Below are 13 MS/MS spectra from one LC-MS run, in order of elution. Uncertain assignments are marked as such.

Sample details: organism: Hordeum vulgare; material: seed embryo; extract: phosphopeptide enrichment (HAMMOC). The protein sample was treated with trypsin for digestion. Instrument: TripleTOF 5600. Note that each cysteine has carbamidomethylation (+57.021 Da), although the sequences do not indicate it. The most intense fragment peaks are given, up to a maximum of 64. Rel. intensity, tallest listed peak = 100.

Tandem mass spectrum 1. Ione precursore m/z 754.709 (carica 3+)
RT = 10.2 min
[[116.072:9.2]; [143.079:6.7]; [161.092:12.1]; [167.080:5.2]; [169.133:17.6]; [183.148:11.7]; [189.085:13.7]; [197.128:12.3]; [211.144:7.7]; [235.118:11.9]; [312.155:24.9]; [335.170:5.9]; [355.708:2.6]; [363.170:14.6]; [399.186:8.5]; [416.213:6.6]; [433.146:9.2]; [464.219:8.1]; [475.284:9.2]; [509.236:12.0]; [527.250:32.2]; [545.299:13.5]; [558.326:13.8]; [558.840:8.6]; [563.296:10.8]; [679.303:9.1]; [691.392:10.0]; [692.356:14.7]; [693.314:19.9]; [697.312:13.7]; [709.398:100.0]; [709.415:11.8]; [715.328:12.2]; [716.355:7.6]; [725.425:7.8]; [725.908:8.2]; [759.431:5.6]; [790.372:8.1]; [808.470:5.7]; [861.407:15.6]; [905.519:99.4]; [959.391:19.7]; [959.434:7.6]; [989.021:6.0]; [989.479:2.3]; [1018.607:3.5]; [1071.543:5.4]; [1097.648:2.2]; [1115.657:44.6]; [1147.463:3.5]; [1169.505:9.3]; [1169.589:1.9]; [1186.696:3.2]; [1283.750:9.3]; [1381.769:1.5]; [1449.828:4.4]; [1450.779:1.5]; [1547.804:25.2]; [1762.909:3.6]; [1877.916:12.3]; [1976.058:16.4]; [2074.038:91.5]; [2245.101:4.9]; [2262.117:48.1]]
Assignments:
475.284	y4
709.398	y6
808.470	y7
905.519	y8
1018.607	y9
1115.657	y10
558.326	y10 2+
1186.696	y11
1283.750	y12
1547.804	y14
1762.909	y16
1877.916	y17
2074.038	y19
189.085	b2
715.328	b7
1147.463	b11
691.392	y6-H2O
1097.648	y10-H2O
1449.828	y14-H3PO4
725.425	y14-H3PO4 2+
1976.058	y19-H3PO4
697.312	b7-H2O
161.092	a2
2262.117	parent
169.133	int. PV-CO
183.148	int. PL-CO
197.128	int. PV
211.144	int. PL
235.118	int. PH
312.155	int. PVD
399.186	int. PVDS
433.146	int. PS[+79.9663]PA
527.250	int. PVDSQ
563.296	int. PHQTV
Putative peptide: STPVDSQPS[+79.9663]PAPLPVPHQTVK
Confidence: 99%
Next best: none close
Modifications: phosphorylation on S9
Intensity explained: 74%
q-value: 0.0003

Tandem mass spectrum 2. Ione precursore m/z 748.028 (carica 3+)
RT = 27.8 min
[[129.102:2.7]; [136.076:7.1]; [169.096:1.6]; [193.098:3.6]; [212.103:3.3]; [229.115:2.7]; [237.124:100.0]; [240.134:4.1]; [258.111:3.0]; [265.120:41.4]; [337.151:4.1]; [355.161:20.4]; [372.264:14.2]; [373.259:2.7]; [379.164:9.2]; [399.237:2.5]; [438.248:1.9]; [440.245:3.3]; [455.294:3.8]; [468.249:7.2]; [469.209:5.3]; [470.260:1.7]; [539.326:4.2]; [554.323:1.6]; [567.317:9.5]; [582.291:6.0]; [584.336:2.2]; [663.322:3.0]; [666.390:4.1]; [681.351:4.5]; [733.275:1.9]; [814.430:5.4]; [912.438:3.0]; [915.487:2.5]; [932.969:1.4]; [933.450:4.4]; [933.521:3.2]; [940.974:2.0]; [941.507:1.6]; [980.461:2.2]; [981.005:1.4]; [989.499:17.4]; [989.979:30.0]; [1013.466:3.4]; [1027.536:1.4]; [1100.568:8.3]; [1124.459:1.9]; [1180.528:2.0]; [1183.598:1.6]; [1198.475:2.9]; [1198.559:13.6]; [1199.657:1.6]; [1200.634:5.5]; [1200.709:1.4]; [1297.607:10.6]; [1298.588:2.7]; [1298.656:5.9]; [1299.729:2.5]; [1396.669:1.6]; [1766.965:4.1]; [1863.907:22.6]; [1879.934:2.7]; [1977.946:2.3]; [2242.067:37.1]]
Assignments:
372.264	y3
1013.466	y8
1198.559	y10
1297.607	y11
1396.669	y12
1863.907	y17
1977.946	y18
989.499	y18 2+
265.120	b2
379.164	b3
129.102	y1-H2O
455.294	y4-H3PO4
584.336	y5-H3PO4
814.430	y7-H3PO4
915.487	y8-H3PO4
1100.568	y10-H3PO4
1180.528	y10-H2O
1199.657	y11-H3PO4
980.461	y18-H2O 2+
237.124	a2
2242.067	parent
169.096	int. PA
212.103	int. NP
240.134	int. PAA
258.111	int. AAD
355.161	int. PAAD
468.249	int. PAADL
567.317	int. PAADLV
136.076	imm. Y
Putative peptide: TYNPAADLVVGQTTEET[+79.9663]PKK
Confidence: 95%
Next best: none close
Modifications: phosphorylation on T17
Intensity explained: 73%

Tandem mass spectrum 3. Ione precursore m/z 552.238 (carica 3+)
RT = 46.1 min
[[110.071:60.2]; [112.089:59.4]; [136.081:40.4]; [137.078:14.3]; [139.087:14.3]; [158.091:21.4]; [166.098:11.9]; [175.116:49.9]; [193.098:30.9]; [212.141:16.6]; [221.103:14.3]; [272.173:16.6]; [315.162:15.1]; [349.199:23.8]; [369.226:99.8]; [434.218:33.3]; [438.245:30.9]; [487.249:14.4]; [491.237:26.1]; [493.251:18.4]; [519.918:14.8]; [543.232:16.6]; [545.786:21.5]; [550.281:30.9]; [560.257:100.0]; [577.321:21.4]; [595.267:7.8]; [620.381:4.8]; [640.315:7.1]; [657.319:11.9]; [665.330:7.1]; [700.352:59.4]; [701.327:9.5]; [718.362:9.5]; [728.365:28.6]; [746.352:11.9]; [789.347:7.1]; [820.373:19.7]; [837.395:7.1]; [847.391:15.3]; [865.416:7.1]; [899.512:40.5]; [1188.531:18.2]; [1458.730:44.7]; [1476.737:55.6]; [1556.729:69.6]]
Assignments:
175.116	y1
272.173	y2
369.226	y3
434.218	b4
491.237	b5
560.257	b10 2+
158.091	y1-NH3
438.245	y4-H3PO4
899.512	y8-H3PO4
657.319	b7-H3PO4
865.416	b9-H3PO4
349.199	a3
110.071	imm. H
Putative peptide: RGYGGS[+79.9663]PAHRS[+79.9663]PPR
Confidence: 99%
Next best: none close
Modifications: phosphorylation on S6 and phosphorylation on S11
Intensity explained: 41%
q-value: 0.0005

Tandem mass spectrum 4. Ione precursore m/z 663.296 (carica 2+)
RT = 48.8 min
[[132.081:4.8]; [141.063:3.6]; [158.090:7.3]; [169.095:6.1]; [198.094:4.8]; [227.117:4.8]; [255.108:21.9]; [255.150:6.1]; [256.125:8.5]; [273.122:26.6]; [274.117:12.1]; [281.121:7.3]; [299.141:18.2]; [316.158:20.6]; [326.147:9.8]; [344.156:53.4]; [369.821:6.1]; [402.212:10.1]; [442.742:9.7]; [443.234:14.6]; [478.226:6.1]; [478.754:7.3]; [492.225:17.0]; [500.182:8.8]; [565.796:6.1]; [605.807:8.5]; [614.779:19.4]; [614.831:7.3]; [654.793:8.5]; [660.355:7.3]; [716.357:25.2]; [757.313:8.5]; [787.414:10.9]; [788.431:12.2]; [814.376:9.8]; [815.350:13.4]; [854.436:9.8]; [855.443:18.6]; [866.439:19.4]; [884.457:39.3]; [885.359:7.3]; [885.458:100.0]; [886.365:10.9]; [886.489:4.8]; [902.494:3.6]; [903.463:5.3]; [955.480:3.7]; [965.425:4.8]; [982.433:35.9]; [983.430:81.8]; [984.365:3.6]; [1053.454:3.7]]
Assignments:
500.182	y4
757.313	y7
982.433	y10
1053.454	y11
273.122	b3
344.156	b4
158.090	y1-NH3
402.212	y4-H3PO4
716.357	y8-H3PO4
787.414	y9-H3PO4
884.457	y10-H3PO4
965.425	y10-NH3
955.480	y11-H3PO4
141.063	b2-H2O
255.108	b3-H2O
326.147	b4-H2O
316.158	a4
654.793	parent-NH3 2+
Putative peptide: GTNAPAGGTVASS[+79.9663]R
Confidence: 50%
Next best: GTNAPAGGTVAS[+79.9663]SR, probability 35%

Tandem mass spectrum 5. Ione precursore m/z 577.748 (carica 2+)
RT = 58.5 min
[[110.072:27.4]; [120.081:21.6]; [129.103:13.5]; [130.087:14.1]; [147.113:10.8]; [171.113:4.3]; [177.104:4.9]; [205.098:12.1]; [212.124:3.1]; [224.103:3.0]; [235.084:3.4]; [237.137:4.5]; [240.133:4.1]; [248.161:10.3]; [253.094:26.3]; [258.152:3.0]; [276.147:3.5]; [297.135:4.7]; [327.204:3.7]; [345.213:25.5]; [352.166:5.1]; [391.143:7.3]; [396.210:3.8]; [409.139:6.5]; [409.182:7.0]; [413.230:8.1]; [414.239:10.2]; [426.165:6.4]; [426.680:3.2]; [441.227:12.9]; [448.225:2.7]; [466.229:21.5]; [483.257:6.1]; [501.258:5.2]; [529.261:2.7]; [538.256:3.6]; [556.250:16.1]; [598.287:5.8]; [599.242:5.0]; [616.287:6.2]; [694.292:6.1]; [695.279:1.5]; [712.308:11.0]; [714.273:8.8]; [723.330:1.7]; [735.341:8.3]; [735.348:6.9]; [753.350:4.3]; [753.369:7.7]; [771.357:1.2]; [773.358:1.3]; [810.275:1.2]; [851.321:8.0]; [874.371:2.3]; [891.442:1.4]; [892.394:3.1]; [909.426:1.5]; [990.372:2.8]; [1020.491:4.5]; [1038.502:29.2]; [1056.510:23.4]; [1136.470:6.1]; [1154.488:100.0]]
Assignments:
147.113	y1
248.161	y2
345.213	y3
599.242	y5
714.273	y6
851.321	y7
426.165	y7 2+
205.098	b2
441.227	b4
556.250	b5
810.275	b7
129.103	y1-H2O
130.087	y1-NH3
327.204	y3-H2O
414.239	y4-H3PO4
501.258	y5-H3PO4
616.287	y6-H3PO4
753.350	y7-H3PO4
909.426	y9-H3PO4
712.308	b7-H3PO4
990.372	b9-H2O
177.104	a2
413.230	a4
1154.488	parent
409.182	int. GVHD
110.072	imm. H
120.081	imm. F
Putative peptide: FGVHDSS[+79.9663]PTK
Confidence: 95%
Next best: none close
Modifications: phosphorylation on S7
Intensity explained: 61%

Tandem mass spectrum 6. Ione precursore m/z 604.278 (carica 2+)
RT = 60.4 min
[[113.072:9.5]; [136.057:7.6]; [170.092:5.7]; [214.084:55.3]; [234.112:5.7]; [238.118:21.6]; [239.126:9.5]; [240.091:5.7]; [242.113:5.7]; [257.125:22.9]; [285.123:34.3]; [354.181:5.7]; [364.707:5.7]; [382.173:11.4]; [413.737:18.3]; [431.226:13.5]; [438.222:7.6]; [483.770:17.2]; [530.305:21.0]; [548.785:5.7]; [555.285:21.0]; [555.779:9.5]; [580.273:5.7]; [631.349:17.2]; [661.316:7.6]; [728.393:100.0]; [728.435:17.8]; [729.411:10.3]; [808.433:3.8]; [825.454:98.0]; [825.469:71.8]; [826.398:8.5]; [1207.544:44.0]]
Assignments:
530.305	y5
631.349	y6
728.393	y7
364.707	y7 2+
825.454	y8
808.433	y8-NH3
214.084	b3-H3PO4
285.123	b4-H3PO4
382.173	b5-H3PO4
580.273	b7-H3PO4
555.285	parent-H3PO4 2+
1207.544	parent
257.125	int. QGA
Putative peptide: SGS[+79.9663]APPTVQGAR
Confidence: 65%
Next best: S[+79.9663]GSAPPTVQGAR, probability 25%

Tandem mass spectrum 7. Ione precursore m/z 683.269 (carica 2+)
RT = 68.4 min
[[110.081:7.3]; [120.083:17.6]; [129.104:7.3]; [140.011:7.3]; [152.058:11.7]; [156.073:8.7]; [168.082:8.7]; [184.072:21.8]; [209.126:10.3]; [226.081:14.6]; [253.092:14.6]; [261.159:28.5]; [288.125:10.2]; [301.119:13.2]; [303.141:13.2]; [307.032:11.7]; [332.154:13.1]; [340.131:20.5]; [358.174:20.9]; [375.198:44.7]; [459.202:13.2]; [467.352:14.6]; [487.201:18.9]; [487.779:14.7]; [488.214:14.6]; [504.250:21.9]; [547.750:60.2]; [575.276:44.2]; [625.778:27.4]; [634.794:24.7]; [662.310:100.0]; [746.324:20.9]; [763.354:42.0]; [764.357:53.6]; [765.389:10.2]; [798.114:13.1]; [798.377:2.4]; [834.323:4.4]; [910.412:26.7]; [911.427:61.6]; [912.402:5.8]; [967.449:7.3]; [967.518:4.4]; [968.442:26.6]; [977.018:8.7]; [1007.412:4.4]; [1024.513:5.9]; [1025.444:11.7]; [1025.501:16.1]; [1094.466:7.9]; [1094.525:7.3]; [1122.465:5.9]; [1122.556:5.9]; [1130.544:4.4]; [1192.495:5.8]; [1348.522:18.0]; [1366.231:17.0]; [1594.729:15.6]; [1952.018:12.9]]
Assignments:
261.159	y3
375.198	y4
504.250	y5
575.276	y6
662.310	y7
763.354	y8
910.412	y9
967.449	y10
358.174	y4-NH3
746.324	y8-NH3
1094.466	y12-NH3
547.750	y12-NH3 2+
301.119	b4-H3PO4
1007.412	b11-H3PO4
120.083	imm. F
Putative peptide: SS[+79.9663]SGGFTSAENGGK
Confidence: 40%
Next best: S[+79.9663]SSGGFTSAENGGK, probability 35%; SSS[+79.9663]GGFTSAENGGK, probability 20%

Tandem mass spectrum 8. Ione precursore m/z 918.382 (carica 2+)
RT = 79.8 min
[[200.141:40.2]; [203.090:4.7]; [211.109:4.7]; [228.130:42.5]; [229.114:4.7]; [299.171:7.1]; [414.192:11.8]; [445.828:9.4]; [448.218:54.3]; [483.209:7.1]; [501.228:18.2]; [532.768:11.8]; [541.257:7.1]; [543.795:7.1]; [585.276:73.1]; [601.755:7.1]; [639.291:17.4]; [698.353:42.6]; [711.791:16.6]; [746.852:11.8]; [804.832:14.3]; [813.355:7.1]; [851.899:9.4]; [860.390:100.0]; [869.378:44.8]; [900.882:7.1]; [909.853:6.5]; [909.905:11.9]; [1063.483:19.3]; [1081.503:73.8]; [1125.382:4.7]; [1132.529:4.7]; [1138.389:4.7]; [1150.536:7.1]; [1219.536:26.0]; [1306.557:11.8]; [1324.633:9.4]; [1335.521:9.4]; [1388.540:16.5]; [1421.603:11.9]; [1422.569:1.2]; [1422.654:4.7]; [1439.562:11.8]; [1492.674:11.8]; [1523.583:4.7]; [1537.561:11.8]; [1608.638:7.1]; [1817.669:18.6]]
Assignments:
448.218	y4
585.276	y5
698.353	y6
1081.503	y10
541.257	y10 2+
1335.521	y12
1422.569	y13
711.791	y13 2+
1537.561	y14
1608.638	y15
804.832	y15 2+
228.130	b2
299.171	b3
414.192	b4
501.228	b5
1138.389	b11
1388.540	b13
1063.483	y10-H2O
1150.536	y11-H3PO4
211.109	b2-NH3
200.141	a2
869.378	parent-H3PO4 2+
909.853	parent-NH3 2+
Putative peptide: NIADSSS[+79.9663]PGNDIHGSER
Confidence: 95%
Next best: none close
Modifications: phosphorylation on S7
Intensity explained: 61%

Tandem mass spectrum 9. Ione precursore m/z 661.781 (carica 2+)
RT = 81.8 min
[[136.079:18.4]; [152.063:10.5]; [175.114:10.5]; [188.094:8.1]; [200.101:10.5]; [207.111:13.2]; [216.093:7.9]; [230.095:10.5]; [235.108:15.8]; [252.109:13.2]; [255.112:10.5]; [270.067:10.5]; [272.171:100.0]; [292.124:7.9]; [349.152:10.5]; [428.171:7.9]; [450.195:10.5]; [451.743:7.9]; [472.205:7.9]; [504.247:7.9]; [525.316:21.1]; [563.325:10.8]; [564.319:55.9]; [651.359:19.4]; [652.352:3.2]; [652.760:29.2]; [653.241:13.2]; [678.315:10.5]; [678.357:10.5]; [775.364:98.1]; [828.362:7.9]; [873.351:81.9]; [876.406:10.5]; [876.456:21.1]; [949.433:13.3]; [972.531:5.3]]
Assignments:
272.171	y2
235.108	b2
292.124	b3
349.152	b4
207.111	a2
136.079	imm. Y
Putative peptide: AYGGALLS[+79.9663]T[+79.9663]GPR
Confidence: 90%
Next best: none close
Modifications: phosphorylation on S8 and phosphorylation on T9
Intensity explained: 23%
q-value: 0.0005

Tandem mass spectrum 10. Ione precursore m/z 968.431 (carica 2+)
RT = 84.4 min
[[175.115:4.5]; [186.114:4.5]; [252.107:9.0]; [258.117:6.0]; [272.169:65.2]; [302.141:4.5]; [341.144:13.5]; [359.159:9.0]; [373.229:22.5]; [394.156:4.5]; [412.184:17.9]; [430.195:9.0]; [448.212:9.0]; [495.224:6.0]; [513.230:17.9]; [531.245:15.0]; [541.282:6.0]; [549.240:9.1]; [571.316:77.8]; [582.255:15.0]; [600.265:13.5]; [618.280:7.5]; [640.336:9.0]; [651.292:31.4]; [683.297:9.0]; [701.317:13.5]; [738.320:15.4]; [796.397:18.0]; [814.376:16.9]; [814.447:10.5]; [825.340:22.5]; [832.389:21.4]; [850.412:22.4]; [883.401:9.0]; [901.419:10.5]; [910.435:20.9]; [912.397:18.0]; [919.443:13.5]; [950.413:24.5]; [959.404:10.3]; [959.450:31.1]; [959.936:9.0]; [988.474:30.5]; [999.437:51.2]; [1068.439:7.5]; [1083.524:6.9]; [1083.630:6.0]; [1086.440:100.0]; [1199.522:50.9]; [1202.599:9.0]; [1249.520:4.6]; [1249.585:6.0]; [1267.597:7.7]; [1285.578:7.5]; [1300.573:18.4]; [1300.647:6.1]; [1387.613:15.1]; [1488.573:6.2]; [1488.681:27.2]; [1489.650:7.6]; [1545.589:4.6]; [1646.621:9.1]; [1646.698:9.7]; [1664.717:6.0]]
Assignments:
175.115	y1
272.169	y2
651.292	y5
738.320	y6
825.340	y7
912.397	y8
1086.440	y10
1199.522	y11
600.265	y11 2+
1300.573	y12
1387.613	y13
1488.681	y14
448.212	b5
850.412	b9
1285.578	b14
1664.717	b17
640.336	y6-H3PO4
988.474	y10-H3PO4
1068.439	y10-H2O
1202.599	y12-H3PO4
359.159	b4-H2O
430.195	b5-H2O
531.245	b6-H2O
618.280	b7-H2O
832.389	b9-H2O
1646.698	b17-H2O
919.443	parent-H3PO4 2+
959.936	parent-NH3 2+
Putative peptide: SSTTATSTLSSSSSPTT[+79.9663]PR
Confidence: 50%
Next best: SSTTATSTLSSSSS[+79.9663]PTTPR, probability 45%

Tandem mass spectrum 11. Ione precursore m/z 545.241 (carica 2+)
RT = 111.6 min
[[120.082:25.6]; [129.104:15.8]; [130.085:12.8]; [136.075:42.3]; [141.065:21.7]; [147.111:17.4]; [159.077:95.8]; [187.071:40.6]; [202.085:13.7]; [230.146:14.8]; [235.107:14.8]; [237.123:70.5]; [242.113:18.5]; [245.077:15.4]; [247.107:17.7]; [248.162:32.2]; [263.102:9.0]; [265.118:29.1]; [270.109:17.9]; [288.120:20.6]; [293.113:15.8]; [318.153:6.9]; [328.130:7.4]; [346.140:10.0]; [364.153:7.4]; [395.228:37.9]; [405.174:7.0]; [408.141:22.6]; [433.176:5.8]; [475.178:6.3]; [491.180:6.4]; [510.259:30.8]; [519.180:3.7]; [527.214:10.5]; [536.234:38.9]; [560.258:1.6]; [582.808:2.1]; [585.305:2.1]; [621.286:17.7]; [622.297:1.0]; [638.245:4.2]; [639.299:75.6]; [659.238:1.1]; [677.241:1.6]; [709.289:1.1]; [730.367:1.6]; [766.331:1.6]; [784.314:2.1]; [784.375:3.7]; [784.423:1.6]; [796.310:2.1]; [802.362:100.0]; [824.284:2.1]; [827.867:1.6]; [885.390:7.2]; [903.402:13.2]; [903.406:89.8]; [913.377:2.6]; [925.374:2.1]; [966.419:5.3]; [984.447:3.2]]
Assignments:
147.111	y1
248.162	y2
395.228	y3
510.259	y4
639.299	y5
802.362	y6
903.406	y7
187.071	b2
288.120	b3
129.104	y1-H2O
130.085	y1-NH3
230.146	y2-H2O
621.286	y5-H2O
885.390	y7-H2O
270.109	b3-H2O
433.176	b4-H2O
677.241	b6-H2O
925.374	b8-H2O
159.077	a2
536.234	parent-H2O 2+
235.107	int. DF-CO
237.123	int. TY-CO
245.077	int. ED
247.107	int. TY-H2O
263.102	int. DF
265.118	int. TY
293.113	int. YE
346.140	int. DFT-H2O
364.153	int. DFT
408.141	int. YED
120.082	imm. F
136.075	imm. Y
Putative peptide: DATYEDFTK
Confidence: 99%
Next best: none close
Modifications: none
Intensity explained: 86%
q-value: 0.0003

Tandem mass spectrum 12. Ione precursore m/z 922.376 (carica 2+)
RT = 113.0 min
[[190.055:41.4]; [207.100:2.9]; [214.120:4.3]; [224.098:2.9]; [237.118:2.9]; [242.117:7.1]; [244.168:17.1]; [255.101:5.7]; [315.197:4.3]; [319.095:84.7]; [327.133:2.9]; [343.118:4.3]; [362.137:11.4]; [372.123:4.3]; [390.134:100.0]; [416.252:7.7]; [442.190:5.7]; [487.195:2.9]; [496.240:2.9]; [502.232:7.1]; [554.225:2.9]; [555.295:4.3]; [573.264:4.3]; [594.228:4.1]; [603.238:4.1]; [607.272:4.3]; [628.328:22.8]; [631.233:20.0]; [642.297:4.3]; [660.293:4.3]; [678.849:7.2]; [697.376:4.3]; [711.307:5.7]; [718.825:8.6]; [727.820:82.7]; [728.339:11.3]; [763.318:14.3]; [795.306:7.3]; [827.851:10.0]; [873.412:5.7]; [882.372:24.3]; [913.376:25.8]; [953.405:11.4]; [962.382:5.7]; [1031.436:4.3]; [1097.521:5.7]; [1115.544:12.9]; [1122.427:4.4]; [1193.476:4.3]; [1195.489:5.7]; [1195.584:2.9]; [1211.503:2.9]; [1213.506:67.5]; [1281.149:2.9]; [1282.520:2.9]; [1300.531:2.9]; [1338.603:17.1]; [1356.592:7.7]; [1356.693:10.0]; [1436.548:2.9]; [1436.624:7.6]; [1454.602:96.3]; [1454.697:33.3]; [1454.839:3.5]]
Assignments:
244.168	y2
315.197	y3
416.252	y4
628.328	y6
882.372	y8
953.405	y9
1213.506	y11
607.272	y11 2+
1300.531	y12
1454.602	y14
727.820	y14 2+
763.318	y15 2+
827.851	y16 2+
190.055	b1
319.095	b2
390.134	b3
487.195	b4
631.233	b6
962.382	b9
1115.544	y11-H3PO4
1195.489	y11-H2O
1282.520	y12-H2O
1436.624	y14-H2O
372.123	b3-H2O
362.137	a3
913.376	parent-H2O 2+
502.232	int. PGSPY
573.264	int. PGSPYA
Putative peptide: [+42.0106]-M[+15.9949]EAPGSPYASS[+79.9663]PDTAPK
Confidence: 85%
Next best: [+42.0106]-M[+15.9949]EAPGSPYAS[+79.9663]SPDTAPK, probability 10%
Modifications: acetylation on the N-terminus, oxidation on M1 and phosphorylation on S11
Intensity explained: 76%

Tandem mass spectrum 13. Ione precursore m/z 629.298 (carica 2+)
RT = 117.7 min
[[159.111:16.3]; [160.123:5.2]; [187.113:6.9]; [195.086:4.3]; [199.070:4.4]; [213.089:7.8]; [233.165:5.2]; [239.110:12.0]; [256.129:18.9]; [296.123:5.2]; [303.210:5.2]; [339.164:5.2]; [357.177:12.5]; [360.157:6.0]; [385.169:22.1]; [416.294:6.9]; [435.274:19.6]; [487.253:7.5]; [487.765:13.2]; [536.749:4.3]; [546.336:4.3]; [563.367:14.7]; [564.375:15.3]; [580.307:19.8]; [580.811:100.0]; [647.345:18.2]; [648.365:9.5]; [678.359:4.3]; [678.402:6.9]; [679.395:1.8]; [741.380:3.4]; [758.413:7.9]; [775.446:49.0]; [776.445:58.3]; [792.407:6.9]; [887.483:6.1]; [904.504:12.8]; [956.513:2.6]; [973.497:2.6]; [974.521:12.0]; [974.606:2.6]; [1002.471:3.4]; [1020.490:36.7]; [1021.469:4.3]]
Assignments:
303.210	y2
416.294	y3
563.367	y4
678.402	y5
775.446	y6
904.504	y7
546.336	y4-NH3
758.413	y6-NH3
973.497	y8-H3PO4
487.253	y8-H3PO4 2+
256.129	b3-H3PO4
385.169	b4-H3PO4
159.111	a2
580.307	parent-H3PO4 2+
360.157	int. PDF
Putative peptide: SVS[+79.9663]EPDFIRK
Confidence: 90%
Next best: S[+79.9663]VSEPDFIRK, probability 10%
Modifications: phosphorylation on S3
Intensity explained: 34%